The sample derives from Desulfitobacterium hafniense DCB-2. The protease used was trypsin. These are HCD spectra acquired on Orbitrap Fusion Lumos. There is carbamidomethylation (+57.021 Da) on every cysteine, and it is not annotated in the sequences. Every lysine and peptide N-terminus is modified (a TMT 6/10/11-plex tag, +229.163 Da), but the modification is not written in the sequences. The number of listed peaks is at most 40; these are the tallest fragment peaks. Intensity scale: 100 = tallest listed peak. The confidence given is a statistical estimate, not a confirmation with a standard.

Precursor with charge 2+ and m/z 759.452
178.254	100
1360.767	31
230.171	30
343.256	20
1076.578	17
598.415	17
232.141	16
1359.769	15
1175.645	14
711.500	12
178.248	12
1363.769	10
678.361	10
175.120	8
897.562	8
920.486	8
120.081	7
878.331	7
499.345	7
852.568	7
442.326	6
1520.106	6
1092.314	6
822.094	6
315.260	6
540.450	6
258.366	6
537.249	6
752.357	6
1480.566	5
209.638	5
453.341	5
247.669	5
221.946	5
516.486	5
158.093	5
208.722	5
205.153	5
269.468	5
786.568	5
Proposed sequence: LVGVLEGFLEGR 0.99
Chemical formula: C67[13C]4H117N16[15N]O19; Monoisotopic mass: 1516.8816 Da; Explained intensity: 41%; Bonds covered: 9 of 11; Taxon: Desulfitobacterium hafniense
Peak annotations: 120.08 imm. F | 158.09 y1-NH3 | 175.12 y1 | 230.17 whole tag | 232.14 y2 | 315.26 a1 | 343.26 b1 | 442.33 b2 | 499.35 b3 | 598.42 b4 | 678.36 y6 | 711.50 b5 | 897.56 b7 | 920.49 y8 | 1076.58 y10 | 1175.65 y11